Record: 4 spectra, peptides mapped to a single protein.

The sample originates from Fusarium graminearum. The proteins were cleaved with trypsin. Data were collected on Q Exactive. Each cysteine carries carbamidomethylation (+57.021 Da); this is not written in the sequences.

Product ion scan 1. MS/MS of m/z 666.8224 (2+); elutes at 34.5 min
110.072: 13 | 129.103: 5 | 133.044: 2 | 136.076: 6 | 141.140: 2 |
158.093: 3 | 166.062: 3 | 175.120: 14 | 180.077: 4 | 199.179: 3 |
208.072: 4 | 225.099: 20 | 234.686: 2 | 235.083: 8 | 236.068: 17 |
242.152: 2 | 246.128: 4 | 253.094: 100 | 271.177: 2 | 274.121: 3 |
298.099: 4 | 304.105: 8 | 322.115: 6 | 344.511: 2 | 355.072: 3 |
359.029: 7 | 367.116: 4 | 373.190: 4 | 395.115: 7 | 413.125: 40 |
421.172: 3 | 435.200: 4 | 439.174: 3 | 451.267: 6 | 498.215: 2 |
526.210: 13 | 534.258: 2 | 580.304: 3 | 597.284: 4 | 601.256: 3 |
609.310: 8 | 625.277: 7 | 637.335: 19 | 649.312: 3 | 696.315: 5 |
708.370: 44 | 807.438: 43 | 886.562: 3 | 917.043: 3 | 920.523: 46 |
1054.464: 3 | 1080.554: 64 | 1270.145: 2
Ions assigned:
175.120: y_1
451.267: y_3
637.335: y_5
708.370: y_6
807.438: y_7
920.523: y_8
1080.554: y_9
609.310: y_10 2+
253.094: b_2
413.125: b_3
526.210: b_4
625.277: b_5
696.315: b_6
158.093: y_1-NH3
271.177: y_2-NH3
235.083: b_2-H2O
395.115: b_3-H2O
225.099: a_2
498.215: a_4
597.284: a_5
246.128: int CL-CO
274.121: int CL
298.099: int HC
373.190: int CLV
421.172: int AGEY
110.072: H immonium
133.044: C(cam) immonium
136.076: Y immonium
Possible sequences:
1) DHCLVAGEYLR (near certain)

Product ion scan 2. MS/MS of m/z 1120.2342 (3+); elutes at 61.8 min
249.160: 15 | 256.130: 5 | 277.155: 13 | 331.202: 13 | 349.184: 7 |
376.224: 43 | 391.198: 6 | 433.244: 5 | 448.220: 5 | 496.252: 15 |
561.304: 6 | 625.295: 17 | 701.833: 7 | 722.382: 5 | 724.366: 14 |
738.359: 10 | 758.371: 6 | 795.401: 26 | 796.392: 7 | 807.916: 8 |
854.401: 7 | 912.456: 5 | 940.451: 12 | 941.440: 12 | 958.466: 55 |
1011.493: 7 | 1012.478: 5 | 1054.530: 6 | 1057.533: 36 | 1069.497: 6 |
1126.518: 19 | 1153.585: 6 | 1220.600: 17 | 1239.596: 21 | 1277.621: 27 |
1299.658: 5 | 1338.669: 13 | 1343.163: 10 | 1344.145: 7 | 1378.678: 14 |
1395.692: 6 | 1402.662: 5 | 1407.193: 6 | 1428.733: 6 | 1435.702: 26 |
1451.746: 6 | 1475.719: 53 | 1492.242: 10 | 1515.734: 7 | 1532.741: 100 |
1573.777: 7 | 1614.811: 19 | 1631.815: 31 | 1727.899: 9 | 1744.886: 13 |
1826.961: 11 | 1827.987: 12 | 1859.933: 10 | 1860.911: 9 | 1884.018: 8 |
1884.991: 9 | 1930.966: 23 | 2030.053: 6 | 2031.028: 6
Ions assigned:
349.184: y_3
496.252: y_4
625.295: y_5
724.366: y_6
795.401: y_7
958.466: y_8
1057.533: y_9
1220.600: y_10
1277.621: y_11
1378.678: y_12
1475.719: y_13
738.359: y_13 2+
1532.741: y_14
1631.815: y_15
1744.886: y_16
1859.933: y_17
1930.966: y_18
2030.053: y_19
1299.658: y_25 2+
1343.163: y_26 2+
1407.193: y_28 2+
1435.702: y_29 2+
1492.242: y_30 2+
1573.777: y_31 2+
376.224: b_3
1428.733: b_15
1614.811: b_17
807.916: b_17 2+
1727.899: b_18
1826.961: b_19
1884.018: b_20
940.451: y_8-H2O
941.440: y_8-NH3
1515.734: y_14-NH3
758.371: y_14-NH3 2+
249.160: int LY-CO
256.130: int GPT
277.155: int LY
391.198: int YLGG
433.244: int VYAV
Possible sequences:
1) VLYLGGASGTSVSHVADIVGPTGYVYAVEFSSR (near certain)

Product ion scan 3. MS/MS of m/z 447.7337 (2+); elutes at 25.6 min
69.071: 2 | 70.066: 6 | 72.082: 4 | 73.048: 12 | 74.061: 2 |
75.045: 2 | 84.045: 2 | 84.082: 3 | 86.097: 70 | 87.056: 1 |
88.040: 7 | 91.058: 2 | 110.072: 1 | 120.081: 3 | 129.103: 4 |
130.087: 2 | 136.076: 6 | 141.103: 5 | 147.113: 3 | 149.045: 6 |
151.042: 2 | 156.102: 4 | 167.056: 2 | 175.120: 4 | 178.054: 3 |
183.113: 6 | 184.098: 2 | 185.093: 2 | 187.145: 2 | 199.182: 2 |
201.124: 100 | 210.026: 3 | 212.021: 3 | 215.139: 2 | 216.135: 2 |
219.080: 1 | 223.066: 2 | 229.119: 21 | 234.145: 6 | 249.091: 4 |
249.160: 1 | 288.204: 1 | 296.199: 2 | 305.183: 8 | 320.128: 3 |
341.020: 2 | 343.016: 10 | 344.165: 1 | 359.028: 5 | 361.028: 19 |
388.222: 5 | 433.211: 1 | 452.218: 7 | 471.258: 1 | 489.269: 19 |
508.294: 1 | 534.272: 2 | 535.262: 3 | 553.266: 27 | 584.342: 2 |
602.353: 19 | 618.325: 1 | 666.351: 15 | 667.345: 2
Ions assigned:
147.113: y_1
234.145: y_2
305.183: y_3
452.218: y_4
553.266: y_5
666.351: y_6
229.119: b_2
129.103: y_1-H2O
130.087: y_1-NH3
216.135: y_2-H2O
388.222: y_4-CH4SO
489.269: y_5-CH4SO
602.353: y_6-CH4SO
88.040: a_1
201.124: a_2
187.145: int IT-CO
215.139: int IT
219.080: int M[Oxidation]A
249.091: int TM[Oxidation]
320.128: int TM[Oxidation]A
433.211: int ITM[Oxidation]A
74.061: T immonium
84.082: K-NH3 immonium
86.097: L/I immonium
Possible sequences:
1) DLITM[Oxidation]ASK (near certain)

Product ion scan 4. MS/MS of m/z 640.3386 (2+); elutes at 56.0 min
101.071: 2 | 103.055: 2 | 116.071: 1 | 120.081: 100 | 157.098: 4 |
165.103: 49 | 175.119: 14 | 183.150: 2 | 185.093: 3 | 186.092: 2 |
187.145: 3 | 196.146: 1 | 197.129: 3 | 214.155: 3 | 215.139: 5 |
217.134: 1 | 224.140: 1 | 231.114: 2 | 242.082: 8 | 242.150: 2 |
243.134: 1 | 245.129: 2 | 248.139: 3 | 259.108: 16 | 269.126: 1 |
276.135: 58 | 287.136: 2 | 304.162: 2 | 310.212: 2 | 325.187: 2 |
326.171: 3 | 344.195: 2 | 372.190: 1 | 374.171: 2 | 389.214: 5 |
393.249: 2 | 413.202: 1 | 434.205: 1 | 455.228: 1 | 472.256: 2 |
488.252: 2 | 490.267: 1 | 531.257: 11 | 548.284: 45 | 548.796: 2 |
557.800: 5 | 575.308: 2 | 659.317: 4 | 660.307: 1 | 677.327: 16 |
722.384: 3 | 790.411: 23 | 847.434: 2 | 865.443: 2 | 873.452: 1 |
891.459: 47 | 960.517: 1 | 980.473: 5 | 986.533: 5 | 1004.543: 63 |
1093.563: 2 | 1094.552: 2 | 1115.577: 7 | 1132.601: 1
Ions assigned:
175.119: y_1
304.162: y_2
548.284: y_4
677.327: y_5
790.411: y_6
891.459: y_7
1004.543: y_8
1132.601: y_9
276.135: b_2
490.267: b_4
287.136: y_2-NH3
434.205: y_3-NH3
531.257: y_4-NH3
659.317: y_5-H2O
873.452: y_7-H2O
986.533: y_8-H2O
1115.577: y_9-NH3
557.800: y_9-H2O 2+
259.108: b_2-NH3
372.190: b_3-NH3
472.256: b_4-H2O
248.139: a_2
187.145: int LT-CO
197.129: int LT-H2O
214.155: int QL-CO
215.139: int LT
217.134: int PF-CO
242.150: int QL
243.134: int LE
245.129: int PF
374.171: int EPF
101.071: Q immonium
120.081: F immonium
Possible sequences:
1) FQLTLEPFER (near certain)

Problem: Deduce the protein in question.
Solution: rRNA 2'-O-methyltransferase fibrillarin (FUG_LOCUS512013, A0A2H3HP16, Gibberella zeae).

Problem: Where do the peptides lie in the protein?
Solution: VLYLGGASGTSVSHVADIVGPTGYVYAVEFSSR (169-201), DLITMASK (205-212), FQLTLEPFER (301-310), DHCLVAGEYLR (311-321).

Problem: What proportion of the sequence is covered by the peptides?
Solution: 62 of the 324 residues, or 19%.